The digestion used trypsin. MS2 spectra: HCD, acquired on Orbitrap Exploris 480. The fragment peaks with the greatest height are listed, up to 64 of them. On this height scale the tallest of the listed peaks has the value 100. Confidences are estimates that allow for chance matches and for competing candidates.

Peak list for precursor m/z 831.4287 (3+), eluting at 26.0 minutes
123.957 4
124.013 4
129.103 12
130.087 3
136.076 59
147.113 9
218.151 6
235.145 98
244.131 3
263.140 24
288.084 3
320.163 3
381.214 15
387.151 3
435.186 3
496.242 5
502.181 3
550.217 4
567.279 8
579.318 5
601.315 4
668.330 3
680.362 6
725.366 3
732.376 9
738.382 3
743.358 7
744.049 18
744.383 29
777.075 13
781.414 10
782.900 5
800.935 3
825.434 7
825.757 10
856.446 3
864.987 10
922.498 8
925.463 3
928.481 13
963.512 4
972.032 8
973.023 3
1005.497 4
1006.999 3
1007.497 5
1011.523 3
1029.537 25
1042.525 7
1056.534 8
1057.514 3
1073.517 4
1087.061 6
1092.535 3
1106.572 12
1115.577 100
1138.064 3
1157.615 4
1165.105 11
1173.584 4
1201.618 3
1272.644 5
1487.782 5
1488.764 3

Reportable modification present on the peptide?
No.

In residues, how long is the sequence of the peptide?
Peptide length = 22 residues.

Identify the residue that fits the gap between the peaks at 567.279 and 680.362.
The step is 113.083; leucine or isoleucine (L/I) has residue mass 113.084 and matches it.

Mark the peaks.
147.113: y1 +K
218.151: y2 +A
381.214: y3 +Y
496.242: y4 +D
567.279: y5 +A
680.362: y6 +I
781.414: y7 +T
928.481: y8 +F
1029.537: y9 +T
1157.615: y10 +K
579.318: y10++
1272.644: y11 +D
1487.782: y13 +SK
800.935: y14++ +I
864.987: y15++ +K
922.498: y16++ +D
972.032: y17++ +V
1087.061: y19++ +DD
1115.577: y20++ +G
744.049: y20+++
1165.105: y21++ +V
777.075: y21+++
263.140: b2 +YV
320.163: b3 +G
435.186: b4 +D
550.217: b5 +D
1005.497: b9
1092.535: b10 +S
668.330: b12++ +KD
732.376: b13++ +K
782.900: b14++ +T
1056.534: b19++
1138.064: b20++ +Y
1173.584: b21++ +A
129.103: y1-H2O
130.087: y1-NH3
1011.523: y9-H2O
1106.572: y20-H2O++
235.145: a2
825.757: p-NH3+++
244.131: DK internal
288.084: GDD internal
387.151: VGDD internal
136.076: imm. Y
744.383: y20+++ isotope

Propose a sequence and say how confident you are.
1. YVGDDVDKISKDKTFTIADYAK [0.99]